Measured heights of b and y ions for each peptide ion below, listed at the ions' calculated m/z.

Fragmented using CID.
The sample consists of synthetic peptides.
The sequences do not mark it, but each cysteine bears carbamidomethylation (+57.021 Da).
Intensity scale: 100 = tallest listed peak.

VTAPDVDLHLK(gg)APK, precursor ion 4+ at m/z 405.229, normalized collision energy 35
pico 201.1234 intens. 7 (b2)
pico 244.1656 intens. 1 (y2)
pico 272.1605 intens. 2 (b3)
pico 307.5274 intens. 7 (y7+++)
pico 315.2027 intens. 2 (y3)
pico 335.7159 intens. 3 (y5++)
pico 345.8697 intens. 11 (y8+++)
pico 369.2133 intens. 5 (b4)
pico 378.8925 intens. 35 (y9+++)
pico 449.5858 intens. 33 (y11+++)
pico 458.9174 intens. 2 (b12+++)
pico 460.7874 intens. 41 (y7++)
pico 473.2648 intens. 58 (y12+++)
pico 484.2402 intens. 43 (b5)
pico 506.9473 intens. 5 (y13+++)
pico 518.3009 intens. 100 (y8++)
pico 557.3406 intens. 2 (y4)
pico 567.8351 intens. 14 (y9++)
pico 583.3086 intens. 3 (b6)
pico 625.3486 intens. 4 (y10++)
pico 652.3539 intens. 1 (b11++)
pico 670.4246 intens. 1 (y5)
pico 673.8750 intens. 10 (y11++)
pico 698.3356 intens. 1 (b7)

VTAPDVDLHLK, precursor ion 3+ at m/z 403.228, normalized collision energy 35
pico 201.1234 intens. 18 (b2)
pico 255.6736 intens. 5 (y4++)
pico 260.1969 intens. 1 (y2)
pico 272.1605 intens. 1 (b3)
pico 313.1870 intens. 3 (y5++)
pico 362.7213 intens. 20 (y6++)
pico 397.2558 intens. 32 (y3)
pico 468.7611 intens. 50 (y8++)
pico 474.7429 intens. 1 (b9++)
pico 484.2402 intens. 5 (b5)
pico 504.2797 intens. 100 (y9++)
pico 510.3398 intens. 2 (y4)
pico 554.8035 intens. 36 (y10++)
pico 625.3668 intens. 3 (y5)
pico 698.3356 intens. 1 (b7)
pico 936.5149 intens. 2 (y8)